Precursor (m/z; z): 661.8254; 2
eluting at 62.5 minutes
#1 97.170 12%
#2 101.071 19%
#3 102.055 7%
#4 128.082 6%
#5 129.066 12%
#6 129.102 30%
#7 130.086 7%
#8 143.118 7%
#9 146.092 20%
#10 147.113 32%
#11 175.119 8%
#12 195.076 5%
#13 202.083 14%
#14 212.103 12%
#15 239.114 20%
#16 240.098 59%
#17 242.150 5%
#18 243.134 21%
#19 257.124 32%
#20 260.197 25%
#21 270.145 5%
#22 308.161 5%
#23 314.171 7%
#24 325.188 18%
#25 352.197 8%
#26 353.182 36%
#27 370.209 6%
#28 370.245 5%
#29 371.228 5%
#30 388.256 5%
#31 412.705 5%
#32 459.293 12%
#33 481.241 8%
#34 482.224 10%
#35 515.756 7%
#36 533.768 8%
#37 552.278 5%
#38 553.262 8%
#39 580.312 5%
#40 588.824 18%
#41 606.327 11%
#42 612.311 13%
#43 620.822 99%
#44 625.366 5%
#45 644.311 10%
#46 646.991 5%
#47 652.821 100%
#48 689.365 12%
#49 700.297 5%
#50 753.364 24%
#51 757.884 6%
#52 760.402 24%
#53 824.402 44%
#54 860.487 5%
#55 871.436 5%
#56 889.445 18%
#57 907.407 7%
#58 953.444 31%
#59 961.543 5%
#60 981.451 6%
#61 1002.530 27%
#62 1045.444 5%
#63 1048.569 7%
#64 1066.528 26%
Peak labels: 147.11 (y1 +K); 260.20 (y2 +L); 388.26 (y3 +Q); 459.29 (y4 +A); 606.33 (y5 +M[Oxidation]); 753.36 (y6 +M[Oxidation]); 824.40 (y7 +A); 412.71 (y7^2); 953.44 (y8 +E); 1066.53 (y9 +L); 533.77 (y9^2); 257.12 (b2 +QQ); 370.21 (b3 +L); 129.10 (y1-H2O); 130.09 (y1-NH3); 370.25 (y3-H2O); 371.23 (y3-NH3); 689.37 (y6-CH4SO); 760.40 (y7-CH4SO); 889.45 (y8-CH4SO); 1002.53 (y9-CH4SO); 239.11 (b2-H2O); 240.10 (b2-NH3); 352.20 (b3-H2O); 353.18 (b3-NH3); 481.24 (b4-H2O); 482.22 (b4-NH3); 552.28 (b5-H2O); 553.26 (b5-NH3); 700.30 (b6-NH3); 1045.44 (b9-H2O); 101.07 (a1); 652.82 (precursor-H2O^2); 242.15 (internal QL); 243.13 (internal LE); 314.17 (internal LEA); 102.06 (E immonium)
Possible identities:
* QQLEAM[Oxidation]M[Oxidation]AQLK (prob. 99%)
Modified residues: oxidation on M6 and oxidation on M7
Elemental formula: C54H95N15O19S2
Explained intensity: 69%
Cleavages seen: 9 of 10
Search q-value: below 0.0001
Protein: Dynein heavy chain, cytoplasmic (Dhc64C, P37276)
Residues: 1351-1361
Species: Drosophila melanogaster
Neutral mass: 1321.636 Da
Stretches of unproven order: none

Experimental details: The sample originates from Drosophila melanogaster. Conditions of this sample: strain: S2R+; material: cells; genotype: control knockdown (lacZ dsRNA). Digestion enzyme: trypsin. MS/MS on Q Exactive Plus, fragmentation by HCD.